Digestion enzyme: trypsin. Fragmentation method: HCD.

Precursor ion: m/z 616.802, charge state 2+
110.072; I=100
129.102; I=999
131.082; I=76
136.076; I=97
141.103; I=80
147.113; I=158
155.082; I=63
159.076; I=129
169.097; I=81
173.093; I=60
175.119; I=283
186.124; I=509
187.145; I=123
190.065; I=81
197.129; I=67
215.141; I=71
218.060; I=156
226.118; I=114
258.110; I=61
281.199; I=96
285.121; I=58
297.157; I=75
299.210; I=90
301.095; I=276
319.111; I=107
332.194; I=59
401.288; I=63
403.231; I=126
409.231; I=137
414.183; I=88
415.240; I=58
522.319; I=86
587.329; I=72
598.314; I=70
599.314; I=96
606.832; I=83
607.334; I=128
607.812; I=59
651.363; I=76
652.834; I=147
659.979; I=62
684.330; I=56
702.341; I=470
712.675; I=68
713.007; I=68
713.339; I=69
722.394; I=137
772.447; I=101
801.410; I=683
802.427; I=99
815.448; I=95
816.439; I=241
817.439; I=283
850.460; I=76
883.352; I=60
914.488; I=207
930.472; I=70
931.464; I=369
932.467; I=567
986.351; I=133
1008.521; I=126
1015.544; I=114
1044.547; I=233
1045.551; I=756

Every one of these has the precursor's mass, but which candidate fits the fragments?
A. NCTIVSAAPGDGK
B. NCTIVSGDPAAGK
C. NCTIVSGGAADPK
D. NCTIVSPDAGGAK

Candidate D, NCTIVSPDAGGAK. Per candidate, the matched b and y ions number 7 for A, 7 for B, 7 for C and 9 for D.

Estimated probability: 0.99
What each peak is: y1-18 at 129.10 | y1 at 147.11 | a2 at 190.07 | b2 at 218.06 | b3-18 at 301.10 | b3 at 319.11 | y4 at 332.19 | y5 at 403.23 | b4-18 at 414.18 | y8-18 at 684.33 | y8 at 702.34 | y9 at 801.41 | y10 at 914.49 | y11 at 1015.54